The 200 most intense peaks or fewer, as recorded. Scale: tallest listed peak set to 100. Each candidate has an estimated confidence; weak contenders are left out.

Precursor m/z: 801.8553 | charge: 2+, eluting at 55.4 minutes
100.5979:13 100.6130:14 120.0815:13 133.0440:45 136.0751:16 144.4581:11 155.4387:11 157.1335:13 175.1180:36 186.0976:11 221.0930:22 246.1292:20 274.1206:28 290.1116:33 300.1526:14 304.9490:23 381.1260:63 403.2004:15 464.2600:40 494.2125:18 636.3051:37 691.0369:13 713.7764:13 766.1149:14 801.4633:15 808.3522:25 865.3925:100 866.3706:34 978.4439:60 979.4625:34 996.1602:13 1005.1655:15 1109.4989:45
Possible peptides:
1. GYC[+57.0215]LMIGGDGDAFAR [0.99]
Calculated monoisotopic mass: 1601.6966 Da
Precursor mass error: -0.4 ppm
Explained intensity: 62%
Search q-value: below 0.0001
Species: Mycobacterium tuberculosis
Measured neutral mass: 1601.696 Da
Order not shown by the fragments: G1-Y2, G8-D9, G10-D11, A12-A14
Matched peaks: 865.3925 y9, 381.1260 b3, 978.4439 y10, 1109.4989 y11, 133.0440 immonium C(cam), 464.2600 y4, 636.3051 y6, 175.1180 y1, 274.1206 internal-C[+57.0215]L, 808.3522 y8, 221.0930 b2, 494.2125 b4, 136.0751 immonium Y, 120.0815 immonium F

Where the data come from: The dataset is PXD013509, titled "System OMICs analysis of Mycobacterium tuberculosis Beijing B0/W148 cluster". Sample from Mycobacterium tuberculosis. Sample conditions: material: cells; medium: Middlebrook 7H9 with OADC; extract: whole-cell lysate, in-gel trypsin digest. Digest: trypsin. What were the spectra measured on? Q Exactive.